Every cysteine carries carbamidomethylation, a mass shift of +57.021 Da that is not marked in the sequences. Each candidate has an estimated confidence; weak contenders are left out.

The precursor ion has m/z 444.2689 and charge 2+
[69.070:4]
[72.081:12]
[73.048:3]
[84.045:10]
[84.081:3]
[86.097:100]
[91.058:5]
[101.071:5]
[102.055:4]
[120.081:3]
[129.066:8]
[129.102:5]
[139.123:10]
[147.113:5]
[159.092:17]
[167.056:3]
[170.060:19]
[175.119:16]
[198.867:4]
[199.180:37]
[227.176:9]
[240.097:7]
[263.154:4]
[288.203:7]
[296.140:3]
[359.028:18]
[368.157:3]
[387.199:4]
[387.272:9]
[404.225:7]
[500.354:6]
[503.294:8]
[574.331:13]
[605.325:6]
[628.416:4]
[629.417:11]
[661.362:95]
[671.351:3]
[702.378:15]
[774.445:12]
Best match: ILSAVTQR - 0.99
Mods: none
Calculated mass: 886.5236 Da
Explained intensity: 64%
Cleavages seen: 6 of 7
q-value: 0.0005
Stretches of unproven order: T6-Q7
Marked peaks: 86.097 Imm-L/I; 661.362 y6; 199.180 a2; 175.119 y1; 574.331 y5; 774.445 y7; 72.081 Imm-V; 84.045 Imm-Q-NH3; 227.176 b2; 503.294 y4; 404.225 y3; 101.071 Imm-Q; 387.199 y3-NH3

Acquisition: The sample comes from Schistosoma mansoni. Conditions of this sample: material: esophageal fragment; time: adult, 45 days after mouse infection. Digestion was done with trypsin.